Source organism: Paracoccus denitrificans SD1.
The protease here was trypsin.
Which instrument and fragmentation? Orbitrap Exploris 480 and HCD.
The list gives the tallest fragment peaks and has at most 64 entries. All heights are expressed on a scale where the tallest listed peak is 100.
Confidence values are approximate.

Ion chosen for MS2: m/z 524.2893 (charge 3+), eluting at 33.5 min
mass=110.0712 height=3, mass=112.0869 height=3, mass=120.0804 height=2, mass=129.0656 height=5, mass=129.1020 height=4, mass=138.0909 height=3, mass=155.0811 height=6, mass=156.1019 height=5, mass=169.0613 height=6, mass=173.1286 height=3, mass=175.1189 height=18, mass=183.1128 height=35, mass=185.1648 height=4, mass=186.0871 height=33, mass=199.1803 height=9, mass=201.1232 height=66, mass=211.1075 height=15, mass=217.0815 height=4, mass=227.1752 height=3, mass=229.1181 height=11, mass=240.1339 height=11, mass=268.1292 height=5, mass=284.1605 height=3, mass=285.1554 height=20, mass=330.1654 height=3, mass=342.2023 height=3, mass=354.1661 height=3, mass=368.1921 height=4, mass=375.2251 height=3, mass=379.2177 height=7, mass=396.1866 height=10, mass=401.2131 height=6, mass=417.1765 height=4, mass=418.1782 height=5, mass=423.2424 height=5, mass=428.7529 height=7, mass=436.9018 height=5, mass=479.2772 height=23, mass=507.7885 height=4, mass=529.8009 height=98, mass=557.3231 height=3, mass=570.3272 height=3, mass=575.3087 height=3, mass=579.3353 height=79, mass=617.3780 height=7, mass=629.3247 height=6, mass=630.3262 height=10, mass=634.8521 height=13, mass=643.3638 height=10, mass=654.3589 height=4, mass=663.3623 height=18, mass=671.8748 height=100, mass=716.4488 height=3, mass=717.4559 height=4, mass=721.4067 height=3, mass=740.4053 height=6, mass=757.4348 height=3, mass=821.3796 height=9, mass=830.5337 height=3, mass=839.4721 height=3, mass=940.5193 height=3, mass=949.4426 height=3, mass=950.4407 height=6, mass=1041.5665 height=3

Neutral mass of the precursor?
It is 1569.846 Da, since (m/z − 1.00728) × 3 gives that value.

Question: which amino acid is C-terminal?
The residue is arginine (R).

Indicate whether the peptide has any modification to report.
None.

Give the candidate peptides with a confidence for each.
EVGQVTTVSIRPER (99%)

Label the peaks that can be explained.
R-NH3 immonium at 112.0869, y1+ at 175.1189, int. GQ at 186.0871, a2+ at 201.1232, b2-H2O+ at 211.1075, b2+ at 229.1181, b3-H2O+ at 268.1292, int. VGQ at 285.1554, y6++ at 379.2177, b4-H2O+ at 396.1866, y3+ at 401.2131, y7++ at 428.7529, y8++ at 479.2772, y9++ at 529.8009, y10-H2O++ at 570.3272, y10++ at 579.3353, y11-NH3++ at 634.8521, y11++ at 643.3638, y12-NH3++ at 663.3623, y12++ at 671.8748, y13++ at 721.4067, y6-NH3+ at 740.4053, y6+ at 757.4348, y7-NH3+ at 839.4721, y8-NH3+ at 940.5193, y9-NH3+ at 1041.5665

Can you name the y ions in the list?
y1, y3, y6, y7, y8, y9, y10, y11, y12 and y13.